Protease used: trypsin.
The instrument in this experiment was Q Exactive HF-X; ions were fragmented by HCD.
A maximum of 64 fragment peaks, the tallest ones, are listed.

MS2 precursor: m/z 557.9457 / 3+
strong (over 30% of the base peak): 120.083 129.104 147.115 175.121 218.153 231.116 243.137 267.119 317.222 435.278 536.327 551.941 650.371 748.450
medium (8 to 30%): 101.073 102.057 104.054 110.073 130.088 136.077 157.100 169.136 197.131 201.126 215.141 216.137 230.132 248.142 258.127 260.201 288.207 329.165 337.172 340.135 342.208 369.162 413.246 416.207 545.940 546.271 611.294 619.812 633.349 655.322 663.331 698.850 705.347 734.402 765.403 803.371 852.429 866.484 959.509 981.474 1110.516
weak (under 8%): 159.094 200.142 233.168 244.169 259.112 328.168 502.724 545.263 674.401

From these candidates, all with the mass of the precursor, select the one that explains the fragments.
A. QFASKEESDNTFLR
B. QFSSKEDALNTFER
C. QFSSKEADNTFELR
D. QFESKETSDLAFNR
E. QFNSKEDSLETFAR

Answer: A
Ion types: b and y; matched: 12 for A, 4 for B, 4 for C, 2 for D and 2 for E.

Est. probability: 99%
Matched peaks:
101.07: a(1)
102.06: immonium E
120.08: immonium F
175.12: y(1)
248.14: a(2)
258.13: b(2)-H2O
259.11: b(2)-NH3
288.21: y(2)
329.17: b(3)-H2O
337.17: b(6)-H2O^2+
435.28: y(3)
502.72: b(9)-H2O^2+
536.33: y(4)
551.94: p-H2O^3+
611.29: y(10)-NH3^2+
619.81: y(10)^2+
633.35: y(5)-NH3
650.37: y(5)
663.33: y(11)^2+
698.85: y(12)^2+
765.40: y(6)
803.37: b(7)-NH3
852.43: y(7)
981.47: y(8)
1110.52: y(9)